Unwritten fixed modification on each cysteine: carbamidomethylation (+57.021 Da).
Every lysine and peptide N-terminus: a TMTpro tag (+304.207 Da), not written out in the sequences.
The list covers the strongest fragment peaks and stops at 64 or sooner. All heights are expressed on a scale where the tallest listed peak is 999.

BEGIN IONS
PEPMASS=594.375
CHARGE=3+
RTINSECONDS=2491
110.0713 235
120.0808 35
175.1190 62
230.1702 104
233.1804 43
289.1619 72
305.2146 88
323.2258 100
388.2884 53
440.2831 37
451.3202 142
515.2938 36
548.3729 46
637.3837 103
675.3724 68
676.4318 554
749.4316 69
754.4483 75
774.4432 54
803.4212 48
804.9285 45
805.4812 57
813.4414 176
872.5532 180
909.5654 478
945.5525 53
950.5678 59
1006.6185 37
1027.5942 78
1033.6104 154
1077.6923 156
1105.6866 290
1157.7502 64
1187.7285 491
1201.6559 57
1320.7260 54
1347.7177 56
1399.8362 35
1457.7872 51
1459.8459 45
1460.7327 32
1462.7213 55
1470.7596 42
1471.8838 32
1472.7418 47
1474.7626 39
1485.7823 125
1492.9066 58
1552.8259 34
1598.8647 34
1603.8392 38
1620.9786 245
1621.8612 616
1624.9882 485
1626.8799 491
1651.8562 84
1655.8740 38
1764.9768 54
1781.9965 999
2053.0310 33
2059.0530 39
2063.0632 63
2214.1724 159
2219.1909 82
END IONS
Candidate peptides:
  GKDPVPGAK | 0.95
Mods: only the fixed ones
Share of listed intensity explained: 22%
Explained peaks:
| m/z | ion |
|---|---|
| 451.3202 | y1 |
| 676.4318 | y4 |
| 872.5532 | y6 |
| 909.5654 | b3 |
| 1006.6185 | b4 |
| 1105.6866 | b5 |
| 1077.6923 | a5 |
| 305.2146 | whole tag |

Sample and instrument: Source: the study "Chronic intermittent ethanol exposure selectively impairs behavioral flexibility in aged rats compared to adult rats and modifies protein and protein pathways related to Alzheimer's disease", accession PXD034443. Organism of origin: Rattus norvegicus. Sample conditions: material: hippocampus; time: young adult (8 weeks old at start); tmt mix: ethanol gavage and water gavage rats; fraction: 10. The proteins had been digested by trypsin. These spectra were measured on Q Exactive HF.